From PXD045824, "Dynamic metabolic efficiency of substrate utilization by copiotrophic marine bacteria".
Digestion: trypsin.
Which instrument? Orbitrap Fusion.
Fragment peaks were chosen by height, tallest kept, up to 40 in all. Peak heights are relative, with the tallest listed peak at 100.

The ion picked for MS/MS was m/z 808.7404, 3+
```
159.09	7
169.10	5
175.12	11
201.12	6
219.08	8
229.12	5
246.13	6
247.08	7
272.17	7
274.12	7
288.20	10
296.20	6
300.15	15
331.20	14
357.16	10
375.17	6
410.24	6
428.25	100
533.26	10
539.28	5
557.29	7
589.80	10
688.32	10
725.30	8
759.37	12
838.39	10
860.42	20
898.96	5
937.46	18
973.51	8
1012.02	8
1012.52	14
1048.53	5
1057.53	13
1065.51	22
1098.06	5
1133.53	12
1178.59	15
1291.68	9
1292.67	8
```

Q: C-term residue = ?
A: Lysine, i.e. K.

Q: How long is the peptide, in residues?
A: Peptide length = 21 residues.

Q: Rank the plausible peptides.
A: DMVQNHLVQLLC(+57.02)LTAMEPPSK (prob. 99%)

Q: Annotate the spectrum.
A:
ion	m/z
y4	428.25
b9	1065.51
y8	860.42
b8	937.46
b10	1178.59
y3	331.20
y7	759.37
y10	1133.53
b7	838.39
b10²⁺	589.80
int(C(+57.02)LT-H2O)	357.16
b9²⁺	533.26
b11	1291.68
b6	725.30
a2	219.08
y9	973.51
b2	247.08
y5	557.29
int(LC(+57.02))	274.12
y4-H2O	410.24
int(LC(+57.02)-CO)	246.13
int(C(+57.02)LT)	375.17
y5-H2O	539.28

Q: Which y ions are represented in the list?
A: y3, y4, y5, y7, y8, y9 and y10.

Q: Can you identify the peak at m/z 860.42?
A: m/z 860.42 is due to y8, that is, the last 8 residues (TAMEPPSK), charge 1+.

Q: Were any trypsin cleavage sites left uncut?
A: No missed cleavages.